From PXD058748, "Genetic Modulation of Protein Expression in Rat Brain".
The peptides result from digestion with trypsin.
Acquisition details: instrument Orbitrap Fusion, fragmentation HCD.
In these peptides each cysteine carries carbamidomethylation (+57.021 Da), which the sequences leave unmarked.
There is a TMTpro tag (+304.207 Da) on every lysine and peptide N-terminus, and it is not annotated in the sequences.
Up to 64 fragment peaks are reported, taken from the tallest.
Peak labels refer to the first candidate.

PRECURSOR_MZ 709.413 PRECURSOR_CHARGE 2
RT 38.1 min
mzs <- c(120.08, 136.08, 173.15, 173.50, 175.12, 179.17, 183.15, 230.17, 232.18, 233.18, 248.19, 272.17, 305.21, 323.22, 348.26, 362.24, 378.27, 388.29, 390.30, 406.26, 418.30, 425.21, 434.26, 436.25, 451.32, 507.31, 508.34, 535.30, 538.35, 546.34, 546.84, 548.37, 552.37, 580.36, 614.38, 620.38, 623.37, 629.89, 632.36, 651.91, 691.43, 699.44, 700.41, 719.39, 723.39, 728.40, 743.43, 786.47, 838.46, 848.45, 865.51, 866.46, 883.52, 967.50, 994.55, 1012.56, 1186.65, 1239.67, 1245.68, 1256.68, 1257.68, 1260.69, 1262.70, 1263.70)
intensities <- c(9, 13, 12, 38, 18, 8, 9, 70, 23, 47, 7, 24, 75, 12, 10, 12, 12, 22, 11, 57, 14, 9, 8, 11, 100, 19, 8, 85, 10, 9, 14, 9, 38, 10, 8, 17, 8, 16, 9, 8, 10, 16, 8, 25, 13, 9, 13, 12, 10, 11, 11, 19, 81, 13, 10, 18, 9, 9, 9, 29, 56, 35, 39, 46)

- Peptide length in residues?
  7 residues in total.

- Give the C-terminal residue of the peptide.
  K, lysine.

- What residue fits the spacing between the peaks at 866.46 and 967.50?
  Between the peaks lies a gap of 101.04, matching threonine (T), for which the residue mass is 101.05.

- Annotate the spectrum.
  [(120.08, "imm(F)"), (305.21, "tag ion"), (378.27, "a1"), (406.26, "b1"), (451.32, "y1"), (507.31, "a2"), (535.30, "b2"), (552.37, "y2"), (632.36, "b3"), (699.44, "y3"), (700.41, "precursor-H2O^2"), (719.39, "b4"), (786.47, "y4"), (838.46, "a5"), (848.45, "b5-H2O"), (865.51, "y5-H2O"), (866.46, "b5"), (883.52, "y5"), (967.50, "b6"), (994.55, "y6-H2O"), (1012.56, "y6")]

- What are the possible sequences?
  TEPSFTK
Confidence: very strong, 99%

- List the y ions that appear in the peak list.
  y1, y2, y3, y4, y5 and y6.